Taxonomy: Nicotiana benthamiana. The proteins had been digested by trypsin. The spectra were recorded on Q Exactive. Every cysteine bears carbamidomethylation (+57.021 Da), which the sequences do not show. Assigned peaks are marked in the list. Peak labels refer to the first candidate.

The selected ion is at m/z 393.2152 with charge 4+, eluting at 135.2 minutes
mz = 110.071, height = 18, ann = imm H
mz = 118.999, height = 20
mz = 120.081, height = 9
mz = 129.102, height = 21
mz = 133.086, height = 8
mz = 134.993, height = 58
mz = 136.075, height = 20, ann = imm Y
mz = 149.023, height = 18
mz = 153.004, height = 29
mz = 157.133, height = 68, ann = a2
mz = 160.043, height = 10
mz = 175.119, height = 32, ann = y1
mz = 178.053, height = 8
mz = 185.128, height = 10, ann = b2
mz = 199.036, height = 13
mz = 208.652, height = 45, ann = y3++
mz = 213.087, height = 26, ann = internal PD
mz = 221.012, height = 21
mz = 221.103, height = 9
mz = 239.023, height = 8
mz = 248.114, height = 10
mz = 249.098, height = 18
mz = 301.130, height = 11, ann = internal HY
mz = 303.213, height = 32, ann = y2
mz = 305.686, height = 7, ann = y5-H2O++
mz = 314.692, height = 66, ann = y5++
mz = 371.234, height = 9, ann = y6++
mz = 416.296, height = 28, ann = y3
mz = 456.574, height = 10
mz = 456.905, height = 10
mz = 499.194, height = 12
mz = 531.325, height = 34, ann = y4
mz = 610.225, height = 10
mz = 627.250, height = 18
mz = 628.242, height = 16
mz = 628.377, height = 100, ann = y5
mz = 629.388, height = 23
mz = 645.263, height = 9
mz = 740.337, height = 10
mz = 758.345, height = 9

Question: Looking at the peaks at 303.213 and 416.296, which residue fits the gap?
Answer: The step is 113.083; leucine or isoleucine (L/I) has residue mass 113.084 and matches it.

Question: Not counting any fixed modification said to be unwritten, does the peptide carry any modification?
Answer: No, there is none to report.

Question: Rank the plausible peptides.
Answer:
* ALQHYSELPDIKR [firm]

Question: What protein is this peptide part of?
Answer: Clathrin heavy chain (LOC104211205, A0A1U7UQZ7, Nicotiana sylvestris), residues 640 to 652 (shared; other genes: 6).

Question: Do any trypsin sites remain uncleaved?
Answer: Number missed: 1, directly after K12.

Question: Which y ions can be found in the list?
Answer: y1, y2, y3, y4, y5 and y6.